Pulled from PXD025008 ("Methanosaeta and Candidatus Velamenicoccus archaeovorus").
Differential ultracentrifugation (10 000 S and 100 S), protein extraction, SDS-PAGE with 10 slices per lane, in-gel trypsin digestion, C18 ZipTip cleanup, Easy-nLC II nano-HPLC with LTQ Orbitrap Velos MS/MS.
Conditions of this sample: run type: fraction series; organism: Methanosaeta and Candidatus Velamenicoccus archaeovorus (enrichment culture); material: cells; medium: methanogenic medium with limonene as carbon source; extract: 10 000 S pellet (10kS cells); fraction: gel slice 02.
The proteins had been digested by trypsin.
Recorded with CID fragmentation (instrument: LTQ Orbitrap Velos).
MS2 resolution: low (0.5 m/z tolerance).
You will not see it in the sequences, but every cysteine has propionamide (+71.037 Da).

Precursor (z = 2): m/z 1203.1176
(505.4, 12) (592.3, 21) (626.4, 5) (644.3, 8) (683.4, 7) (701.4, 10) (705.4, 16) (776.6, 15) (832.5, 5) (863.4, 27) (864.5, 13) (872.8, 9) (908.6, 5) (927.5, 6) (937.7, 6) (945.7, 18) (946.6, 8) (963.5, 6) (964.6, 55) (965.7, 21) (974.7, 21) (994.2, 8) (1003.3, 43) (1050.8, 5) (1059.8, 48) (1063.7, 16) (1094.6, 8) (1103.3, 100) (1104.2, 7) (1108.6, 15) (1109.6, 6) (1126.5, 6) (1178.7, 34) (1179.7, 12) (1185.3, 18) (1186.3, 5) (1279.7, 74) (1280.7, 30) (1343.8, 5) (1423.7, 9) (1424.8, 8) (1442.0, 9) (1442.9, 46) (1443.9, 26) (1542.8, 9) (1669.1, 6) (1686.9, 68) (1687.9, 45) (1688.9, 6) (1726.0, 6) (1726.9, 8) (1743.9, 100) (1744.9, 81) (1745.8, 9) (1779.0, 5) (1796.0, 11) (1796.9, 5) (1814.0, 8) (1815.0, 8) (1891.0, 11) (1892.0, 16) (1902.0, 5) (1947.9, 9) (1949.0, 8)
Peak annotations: 505.4 is y5, 592.3 is y6, 705.4 is y7, 776.6 is y8, 863.4 is y9, 964.6 is y10, 1063.7 is y11, 1178.7 is y12, 1279.7 is y13, 1442.9 is y14, 1686.9 is y16, 1743.9 is y17, 872.8 is y17++, 1891.0 is y18, 1947.9 is y19, 974.7 is y19++, 1003.3 is y20++, 1059.8 is y21++, 1103.3 is y22++, 963.5 is b10, 1126.5 is b11, 1542.8 is b15, 1814.0 is b18, 1726.0 is y17-H2O, 1726.9 is y17-NH3, 994.2 is y20-H2O++, 1050.8 is y21-H2O++, 644.3 is b7-H2O, 701.4 is b8-H2O, 1108.6 is b11-H2O, 1423.7 is b14-H2O, 1796.0 is b18-H2O, 864.5 is y9 isotope, 965.7 is y10 isotope, 1179.7 is y12 isotope, 1280.7 is y13 isotope, 1424.8 is b14-H2O isotope, 1443.9 is y14 isotope, 1687.9 is y16 isotope, 1744.9 is y17 isotope, 1815.0 is b18 isotope, 1892.0 is y18 isotope, 1949.0 is y19 isotope
Peptide call: SISLGGFGPFYTDVTSALSSLGTK 0.99
Calculated mass: 2404.2162 Da
Error: +1.8 ppm
Explained intensity: 88%
Bond coverage: 17 of 23
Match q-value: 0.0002
Order not shown by the fragments: S1-I2, P9-F10, S20-K24